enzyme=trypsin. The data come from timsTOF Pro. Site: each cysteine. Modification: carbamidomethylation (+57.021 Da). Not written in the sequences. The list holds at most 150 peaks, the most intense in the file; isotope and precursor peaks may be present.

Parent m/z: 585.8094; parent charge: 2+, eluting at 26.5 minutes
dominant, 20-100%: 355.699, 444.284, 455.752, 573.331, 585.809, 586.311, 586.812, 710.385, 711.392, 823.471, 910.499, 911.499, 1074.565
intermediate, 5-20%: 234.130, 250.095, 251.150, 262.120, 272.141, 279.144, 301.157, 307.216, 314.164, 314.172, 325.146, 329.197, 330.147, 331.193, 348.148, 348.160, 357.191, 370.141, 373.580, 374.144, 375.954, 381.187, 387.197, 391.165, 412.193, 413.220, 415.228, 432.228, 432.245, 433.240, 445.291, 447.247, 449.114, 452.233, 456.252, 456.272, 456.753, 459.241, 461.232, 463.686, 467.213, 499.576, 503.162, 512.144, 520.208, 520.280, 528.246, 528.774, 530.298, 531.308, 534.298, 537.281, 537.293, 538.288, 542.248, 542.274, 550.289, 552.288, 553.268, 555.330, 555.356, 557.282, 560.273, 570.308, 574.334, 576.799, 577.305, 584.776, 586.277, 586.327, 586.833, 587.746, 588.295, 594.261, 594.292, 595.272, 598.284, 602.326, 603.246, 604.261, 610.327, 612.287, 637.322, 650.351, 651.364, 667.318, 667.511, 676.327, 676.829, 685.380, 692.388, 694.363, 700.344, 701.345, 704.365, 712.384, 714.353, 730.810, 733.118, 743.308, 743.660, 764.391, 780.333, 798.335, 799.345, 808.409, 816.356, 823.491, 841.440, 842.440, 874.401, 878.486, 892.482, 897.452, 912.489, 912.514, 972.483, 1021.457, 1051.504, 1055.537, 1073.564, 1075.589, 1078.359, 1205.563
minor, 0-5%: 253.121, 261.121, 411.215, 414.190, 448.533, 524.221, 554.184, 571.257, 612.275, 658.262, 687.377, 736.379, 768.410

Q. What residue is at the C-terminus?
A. Arginine (R).

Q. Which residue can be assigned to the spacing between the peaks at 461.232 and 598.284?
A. Taking the difference yields 137.052, in agreement with histidine (H), residue mass 137.059.

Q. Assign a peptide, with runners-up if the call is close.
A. PYSLHEVAVR, probability 99%

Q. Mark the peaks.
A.
  444.284 y(4)
  573.331 y(5)
  710.385 y(6)
  355.699 y(6)^2
  823.471 y(7)
  910.499 y(8)
  455.752 y(8)^2
  1073.564 y(9)
  537.293 y(9)^2
  261.121 b(2)
  348.148 b(3)
  461.232 b(4)
  598.284 b(5)
  897.452 b(8)
  555.330 y(5)-H2O
  692.388 y(6)-H2O
  892.482 y(8)-H2O
  447.247 y(8)-NH3^2
  1055.537 y(9)-H2O
  528.774 y(9)-NH3^2
  330.147 b(3)-H2O
  433.240 a(4)
  576.799 p-H2O^2
  577.305 p-NH3^2
  585.809 p^2
  445.291 y(4) 13C
  456.252 y(8)^2 13C
  456.753 y(8)^2 13C2
  574.334 y(5) 13C
  586.311 p^2 13C
  586.812 p^2 13C2
  711.392 y(6) 13C
  911.499 y(8) 13C

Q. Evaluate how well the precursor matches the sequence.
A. The theoretical m/z is 585.8169, which gives an error of -12.9 ppm.

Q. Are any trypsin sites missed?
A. No site was missed.

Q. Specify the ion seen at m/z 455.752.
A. mz=455.752; ion=y(8)^2; description=the last 8 residues (SLHEVAVR), charge 2+